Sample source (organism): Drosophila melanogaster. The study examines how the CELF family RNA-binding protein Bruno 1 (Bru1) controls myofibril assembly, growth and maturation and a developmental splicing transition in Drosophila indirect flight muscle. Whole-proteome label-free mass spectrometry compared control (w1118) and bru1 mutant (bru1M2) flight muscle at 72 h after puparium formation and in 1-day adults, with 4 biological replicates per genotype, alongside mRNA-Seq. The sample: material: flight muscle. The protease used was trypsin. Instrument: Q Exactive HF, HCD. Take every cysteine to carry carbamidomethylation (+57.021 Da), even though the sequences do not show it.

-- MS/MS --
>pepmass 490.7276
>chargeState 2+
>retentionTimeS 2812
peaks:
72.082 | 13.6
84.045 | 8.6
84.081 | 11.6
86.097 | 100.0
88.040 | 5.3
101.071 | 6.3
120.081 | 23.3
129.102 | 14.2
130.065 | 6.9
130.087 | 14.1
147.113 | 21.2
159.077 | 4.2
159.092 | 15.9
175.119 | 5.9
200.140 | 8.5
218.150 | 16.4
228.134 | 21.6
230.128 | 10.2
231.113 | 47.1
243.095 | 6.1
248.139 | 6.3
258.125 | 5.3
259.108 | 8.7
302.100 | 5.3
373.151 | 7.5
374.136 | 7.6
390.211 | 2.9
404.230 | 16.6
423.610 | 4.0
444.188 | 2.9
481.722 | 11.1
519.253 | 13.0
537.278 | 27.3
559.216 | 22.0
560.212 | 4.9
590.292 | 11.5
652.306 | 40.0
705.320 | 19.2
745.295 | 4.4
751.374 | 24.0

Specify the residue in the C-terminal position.
Lysine, i.e. K.

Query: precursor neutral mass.
979.441 Da. Working: subtract the proton mass 1.00728 from the m/z, then multiply by 2.

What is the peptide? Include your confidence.
1) QFDADWAK: 99%

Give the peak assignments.
immonium F: 120.081
b5-H2O: 559.216
y1: 147.113
y6: 705.320
y3: 404.230
y2: 218.150
immonium W: 159.092
y1-H2O: 129.102
y1-NH3: 130.087
y4: 519.253
immonium K-NH3: 84.081
y5: 590.292
parent-H2O^2+: 481.722
b2-NH3: 259.108
immonium Q-NH3: 84.045
y2-H2O: 200.140
b3-NH3: 374.136
b3-H2O: 373.151
a1: 101.071
a2: 248.139
int. DAD: 302.100
b2-H2O: 258.125
immonium D: 88.040
b6-H2O: 745.295
b4-H2O: 444.188